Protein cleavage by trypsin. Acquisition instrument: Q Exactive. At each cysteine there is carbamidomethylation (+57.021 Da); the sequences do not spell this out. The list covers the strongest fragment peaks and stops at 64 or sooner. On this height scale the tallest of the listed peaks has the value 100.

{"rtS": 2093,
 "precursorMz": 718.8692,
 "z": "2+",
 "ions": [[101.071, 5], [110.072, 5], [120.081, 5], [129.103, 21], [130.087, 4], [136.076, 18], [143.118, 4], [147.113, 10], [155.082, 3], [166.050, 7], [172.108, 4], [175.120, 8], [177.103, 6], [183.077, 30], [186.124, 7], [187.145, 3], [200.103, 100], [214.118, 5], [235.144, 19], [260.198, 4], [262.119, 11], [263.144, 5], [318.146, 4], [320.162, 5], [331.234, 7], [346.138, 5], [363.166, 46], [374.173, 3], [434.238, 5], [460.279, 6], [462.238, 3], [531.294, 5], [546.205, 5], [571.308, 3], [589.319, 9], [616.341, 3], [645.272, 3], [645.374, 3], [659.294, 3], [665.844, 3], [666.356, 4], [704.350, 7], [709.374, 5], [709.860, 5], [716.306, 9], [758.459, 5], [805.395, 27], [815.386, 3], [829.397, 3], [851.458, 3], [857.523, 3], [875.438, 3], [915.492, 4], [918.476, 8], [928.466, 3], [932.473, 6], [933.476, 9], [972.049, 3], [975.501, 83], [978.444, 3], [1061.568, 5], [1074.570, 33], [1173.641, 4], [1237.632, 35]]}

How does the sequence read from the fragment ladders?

The precursor's neutral mass is 1435.724 Da, given m/z 718.8692 and charge 2+.

Reading from the C-terminal end, the y series starts at water plus a proton (19.018):
y1 147.113: +128.095 = K
y2 260.198: +113.085 = L/I
y3 331.234: +71.036 = A
y4 460.279: +129.045 = E
y5 589.319: +129.040 = E
y6 704.350: +115.031 = D
y7 805.395: +101.045 = T
y8 918.476: +113.081 = L/I
y9 975.501: +57.025 = G
y10 1074.570: +99.069 = V
y11 1237.632: +163.062 = Y
Gap from the last y ion to MH+: 199.10 = a gap that may be A + Q (this step gives no order)

Start at 1.007 (a proton) and follow the b series from the N-terminus:
b2 200.103: +199.096 = a gap that may be A + Q (this step gives no order)
b3 363.166: +163.063 = Y
b4 462.238: +99.072 = V

Result: [199.096 Da]YVGLTDEEALK, incomplete where a mass is shown. Each L may be isoleucine.

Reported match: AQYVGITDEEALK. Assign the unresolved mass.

199.096 = AQ (calculated 199.096)
Its calculated mass is 1435.719 Da, and the precursor gives 1435.724.

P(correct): 99%
Ions assigned:
147.11  y1
260.20  y2
331.23  y3
460.28  y4
589.32  y5
704.35  y6
805.40  y7
918.48  y8
975.50  y9
1074.57  y10
1237.63  y11
200.10  b2
363.17  b3
462.24  b4
129.10  y1-H2O
130.09  y1-NH3
571.31  y5-H2O
183.08  b2-NH3
346.14  b3-NH3
172.11  a2
434.24  a4
709.86  prec-H2O++
320.16  int YVG
101.07  Q immonium
136.08  Y immonium